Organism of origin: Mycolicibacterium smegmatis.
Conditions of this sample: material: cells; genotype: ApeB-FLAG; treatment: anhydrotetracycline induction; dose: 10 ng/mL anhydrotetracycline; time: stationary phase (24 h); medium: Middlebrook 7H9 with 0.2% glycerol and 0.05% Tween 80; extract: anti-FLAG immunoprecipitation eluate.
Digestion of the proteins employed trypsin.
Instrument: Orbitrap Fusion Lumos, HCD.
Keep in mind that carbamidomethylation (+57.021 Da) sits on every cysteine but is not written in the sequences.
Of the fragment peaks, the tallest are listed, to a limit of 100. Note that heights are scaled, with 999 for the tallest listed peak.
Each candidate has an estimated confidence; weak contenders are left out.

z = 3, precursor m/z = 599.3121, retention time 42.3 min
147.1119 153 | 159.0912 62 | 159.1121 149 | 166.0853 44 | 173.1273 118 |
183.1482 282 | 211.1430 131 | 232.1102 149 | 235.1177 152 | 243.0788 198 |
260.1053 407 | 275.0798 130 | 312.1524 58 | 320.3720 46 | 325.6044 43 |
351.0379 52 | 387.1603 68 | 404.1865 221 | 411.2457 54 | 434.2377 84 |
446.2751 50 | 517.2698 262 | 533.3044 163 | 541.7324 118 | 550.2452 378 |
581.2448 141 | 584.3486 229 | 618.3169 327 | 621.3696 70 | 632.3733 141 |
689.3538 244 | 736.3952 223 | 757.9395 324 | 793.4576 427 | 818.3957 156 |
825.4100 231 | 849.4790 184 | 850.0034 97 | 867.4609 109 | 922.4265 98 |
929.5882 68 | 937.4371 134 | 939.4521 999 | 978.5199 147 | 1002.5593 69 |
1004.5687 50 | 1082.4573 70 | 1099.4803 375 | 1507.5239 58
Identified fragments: {"173.1273": "a2", "387.1603": "y3-NH3", "404.1865": "y3", "517.2698": "y4", "618.3169": "y5", "621.3696": "b6", "689.3538": "y6", "736.3952": "b7", "818.3957": "y7", "849.4790": "b8", "978.5199": "b9"}
Leading candidate: TVLHGLDLEEATLNRD
Probability correct: 99%
PTMs: none | Molecular formula: C76H126N22O28 | Calculated mass: 1794.9112 Da | Precursor mass error: +1.8 ppm | Explained intensity: 24% | Bonds covered: 8 of 15 | Order not shown by the fragments: T1-L6, N14-D16